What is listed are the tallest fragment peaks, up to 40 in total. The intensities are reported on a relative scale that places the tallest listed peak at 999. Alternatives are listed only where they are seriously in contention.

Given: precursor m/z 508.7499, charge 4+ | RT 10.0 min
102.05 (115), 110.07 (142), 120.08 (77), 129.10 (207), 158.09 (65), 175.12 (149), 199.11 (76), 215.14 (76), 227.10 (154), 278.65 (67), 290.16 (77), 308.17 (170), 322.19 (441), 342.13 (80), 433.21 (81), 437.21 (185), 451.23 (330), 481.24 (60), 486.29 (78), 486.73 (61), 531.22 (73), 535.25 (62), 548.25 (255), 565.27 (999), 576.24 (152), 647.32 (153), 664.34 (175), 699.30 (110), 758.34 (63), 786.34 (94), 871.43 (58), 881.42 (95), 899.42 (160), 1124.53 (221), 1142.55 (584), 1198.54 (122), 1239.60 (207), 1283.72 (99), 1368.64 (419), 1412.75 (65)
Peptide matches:
- GLHEFDSLKDPEVNEFR | 0.99
Mods: none; Theoretical neutral mass: 2030.9698 Da; Precursor mass error: +0.4 ppm; Share of listed intensity explained: 82%
Marked peaks: 102.05 E immonium | 110.07 H immonium | 120.08 F immonium | 158.09 y1-NH3 | 175.12 y1 | 199.11 int(PE-CO) | 227.10 int(PE) | 290.16 b3-H2O | 308.17 b3 | 322.19 y2 | 342.13 int(DPE) | 437.21 b4 | 451.23 y3 | 548.25 y4-NH3 | 565.27 y4 | 647.32 y5-NH3 | 664.34 y5 | 699.30 b6 | 758.34 a7 | 786.34 b7 | 871.43 a8 | 881.42 b8-H2O | 899.42 b8 | 1124.53 b10-H2O | 1142.55 b10 | 1239.60 b11 | 1368.64 b12

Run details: The study provides deep-scale proteomes of cell lines used in SARS-CoV-2 research (Calu-3, Caco-2, ACE2-transfected A549 and Vero E6) and follows proteome changes in Vero E6 cells on viral infection. It also builds spectral libraries for DIA and PRM assays of SARS-CoV-2 proteins. Proteins were proteolysed with trypsin. The spectra were recorded on Orbitrap Fusion Lumos.